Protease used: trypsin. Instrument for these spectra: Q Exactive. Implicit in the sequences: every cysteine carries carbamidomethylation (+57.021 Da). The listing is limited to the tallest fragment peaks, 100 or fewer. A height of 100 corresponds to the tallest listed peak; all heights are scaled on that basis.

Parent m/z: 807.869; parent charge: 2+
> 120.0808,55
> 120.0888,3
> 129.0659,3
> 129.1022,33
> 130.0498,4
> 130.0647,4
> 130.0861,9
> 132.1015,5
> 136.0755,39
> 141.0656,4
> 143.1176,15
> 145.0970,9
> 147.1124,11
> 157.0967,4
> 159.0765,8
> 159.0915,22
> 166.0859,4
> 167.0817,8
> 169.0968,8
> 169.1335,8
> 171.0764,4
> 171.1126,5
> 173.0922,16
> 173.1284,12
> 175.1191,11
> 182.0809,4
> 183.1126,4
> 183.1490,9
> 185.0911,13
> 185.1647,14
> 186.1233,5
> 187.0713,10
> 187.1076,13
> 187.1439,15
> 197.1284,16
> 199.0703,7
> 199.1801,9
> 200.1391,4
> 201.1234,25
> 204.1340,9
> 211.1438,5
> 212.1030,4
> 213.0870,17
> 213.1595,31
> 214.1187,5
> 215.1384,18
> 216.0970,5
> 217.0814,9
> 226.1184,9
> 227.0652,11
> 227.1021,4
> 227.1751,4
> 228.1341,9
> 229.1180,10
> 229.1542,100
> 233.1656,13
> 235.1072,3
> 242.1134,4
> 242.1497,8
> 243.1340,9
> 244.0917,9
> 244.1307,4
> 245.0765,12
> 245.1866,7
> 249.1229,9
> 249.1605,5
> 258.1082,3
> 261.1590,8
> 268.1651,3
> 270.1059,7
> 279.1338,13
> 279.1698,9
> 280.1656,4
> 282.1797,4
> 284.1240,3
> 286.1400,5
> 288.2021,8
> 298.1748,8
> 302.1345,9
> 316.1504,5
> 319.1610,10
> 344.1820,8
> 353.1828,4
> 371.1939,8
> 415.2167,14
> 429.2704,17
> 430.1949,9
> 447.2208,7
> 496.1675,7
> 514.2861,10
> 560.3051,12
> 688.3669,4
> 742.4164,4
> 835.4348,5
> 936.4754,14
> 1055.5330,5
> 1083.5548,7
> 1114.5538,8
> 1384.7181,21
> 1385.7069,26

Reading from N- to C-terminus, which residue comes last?
K = lysine.

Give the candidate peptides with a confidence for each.
EDEGTFTFQLQDGK [99%]

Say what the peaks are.
147.1124 (y1), 204.1340 (y2), 319.1610 (y3), 447.2208 (y4), 560.3051 (y5), 688.3669 (y6), 835.4348 (y7), 936.4754 (y8), 1083.5548 (y9), 245.0765 (b2), 129.1022 (y1-H2O), 130.0861 (y1-NH3), 186.1233 (y2-H2O), 187.1076 (y2-NH3), 302.1345 (y3-NH3), 430.1949 (y4-NH3), 227.0652 (b2-H2O), 217.0814 (a2), 120.0808 (imm. F)

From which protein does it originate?
Myomesin-1 (myom1b, A0A8M6Z7G3), residues 1108 to 1121.

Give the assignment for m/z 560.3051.
Identity of m/z 560.3051: y5 - the last 5 residues (LQDGK), charge 1+.